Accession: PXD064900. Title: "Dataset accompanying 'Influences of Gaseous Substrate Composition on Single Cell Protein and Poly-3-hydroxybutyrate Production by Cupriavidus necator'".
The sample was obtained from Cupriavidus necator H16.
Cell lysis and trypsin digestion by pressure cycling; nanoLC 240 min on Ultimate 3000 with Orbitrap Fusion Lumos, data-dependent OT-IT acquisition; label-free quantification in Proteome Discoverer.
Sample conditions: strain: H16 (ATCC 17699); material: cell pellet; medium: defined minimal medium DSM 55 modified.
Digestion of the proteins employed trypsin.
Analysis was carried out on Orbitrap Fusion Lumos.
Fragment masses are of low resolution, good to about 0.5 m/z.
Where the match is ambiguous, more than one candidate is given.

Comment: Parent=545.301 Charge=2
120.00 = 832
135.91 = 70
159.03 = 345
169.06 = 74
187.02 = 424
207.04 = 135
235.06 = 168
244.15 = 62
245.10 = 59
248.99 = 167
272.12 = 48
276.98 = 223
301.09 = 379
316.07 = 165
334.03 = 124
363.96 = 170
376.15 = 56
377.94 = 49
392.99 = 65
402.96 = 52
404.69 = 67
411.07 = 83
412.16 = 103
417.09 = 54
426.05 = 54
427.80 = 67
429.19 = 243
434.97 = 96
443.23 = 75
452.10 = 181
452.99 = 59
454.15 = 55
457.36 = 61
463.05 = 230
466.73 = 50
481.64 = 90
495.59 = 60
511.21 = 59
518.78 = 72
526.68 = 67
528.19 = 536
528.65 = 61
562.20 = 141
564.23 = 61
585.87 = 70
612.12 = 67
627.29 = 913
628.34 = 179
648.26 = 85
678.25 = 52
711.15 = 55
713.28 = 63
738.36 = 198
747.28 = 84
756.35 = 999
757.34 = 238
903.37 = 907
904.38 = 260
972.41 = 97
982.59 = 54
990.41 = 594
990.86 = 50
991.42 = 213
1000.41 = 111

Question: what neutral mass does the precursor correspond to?
Evaluating 2 × (m/z − 1.00728) gives 1088.587 Da.

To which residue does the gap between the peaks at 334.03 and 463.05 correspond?
The two peaks differ by 129.02; this matches glutamate (E), residue mass 129.04.

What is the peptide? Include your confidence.
VSFEVVQGPK
Probability: 99%

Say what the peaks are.
y2	244.15
y3	301.09
y4	429.19
y5	528.19
y6	627.29
y7	756.35
y8	903.37
y8 2+	452.10
y9	990.41
y9 2+	495.59
b2	187.02
b3	334.03
b4	463.05
b5	562.20
y4-H2O	411.07
y4-NH3	412.16
y5-NH3	511.21
y7-H2O	738.36
y9-H2O	972.41
b2-H2O	169.06
b3-H2O	316.07
a2	159.03
F immonium	120.00
y6 13C	628.34
y7 13C	757.34
y8 13C	904.38